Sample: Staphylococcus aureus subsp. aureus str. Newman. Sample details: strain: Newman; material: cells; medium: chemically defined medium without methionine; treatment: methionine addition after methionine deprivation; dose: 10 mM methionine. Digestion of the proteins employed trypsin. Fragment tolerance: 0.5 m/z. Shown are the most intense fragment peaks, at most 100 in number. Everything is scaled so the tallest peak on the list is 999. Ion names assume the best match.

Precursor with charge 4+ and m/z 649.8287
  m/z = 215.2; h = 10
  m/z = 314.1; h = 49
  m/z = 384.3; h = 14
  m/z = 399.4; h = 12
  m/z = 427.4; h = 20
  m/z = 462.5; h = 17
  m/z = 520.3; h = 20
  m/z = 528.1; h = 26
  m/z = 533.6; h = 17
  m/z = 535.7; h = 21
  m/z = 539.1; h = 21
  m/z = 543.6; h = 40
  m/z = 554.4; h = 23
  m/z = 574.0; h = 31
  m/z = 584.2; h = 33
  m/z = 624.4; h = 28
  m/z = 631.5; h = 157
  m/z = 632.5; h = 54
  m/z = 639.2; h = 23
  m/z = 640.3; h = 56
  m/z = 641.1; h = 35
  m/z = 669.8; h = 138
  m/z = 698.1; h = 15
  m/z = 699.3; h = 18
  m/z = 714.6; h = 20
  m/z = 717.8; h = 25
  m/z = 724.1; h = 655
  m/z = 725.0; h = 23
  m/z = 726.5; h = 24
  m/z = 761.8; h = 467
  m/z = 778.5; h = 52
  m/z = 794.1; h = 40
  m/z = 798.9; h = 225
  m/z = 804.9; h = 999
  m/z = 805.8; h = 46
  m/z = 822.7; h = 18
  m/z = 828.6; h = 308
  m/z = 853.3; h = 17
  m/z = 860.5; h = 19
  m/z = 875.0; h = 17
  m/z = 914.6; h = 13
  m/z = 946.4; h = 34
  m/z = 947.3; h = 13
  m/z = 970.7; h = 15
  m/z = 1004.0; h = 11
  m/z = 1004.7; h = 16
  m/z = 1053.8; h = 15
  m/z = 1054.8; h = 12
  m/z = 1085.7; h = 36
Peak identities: y17(2+) 946.4, y17(3+) 631.5, y18(3+) 669.8, y19(2+) 1085.7, y19(3+) 724.1, y21(3+) 804.9, y22(3+) 828.6, b3 314.1, y20(3+) or b21(3+) 761.8
Top candidate: LAEIYDGDTSK(+8)VELAGVLHDFC(cam)K(+8) (prob. 99%)
Mods: a heavy SILAC label on K11, carbamidomethylation on C22 and a heavy SILAC label on K23 | Chemical formula: C102[13C]12H178N24[15N]4O38S | Calculated mass: 2595.2862 Da | Share of listed intensity explained: 71% | Protein match: bis(5'-nucleosyl)-tetraphosphatase (symmetrical) (NWMN_1495, A0A0H3KGS5) | Taxon: Staphylococcus aureus | Observed mass: 2595.286 Da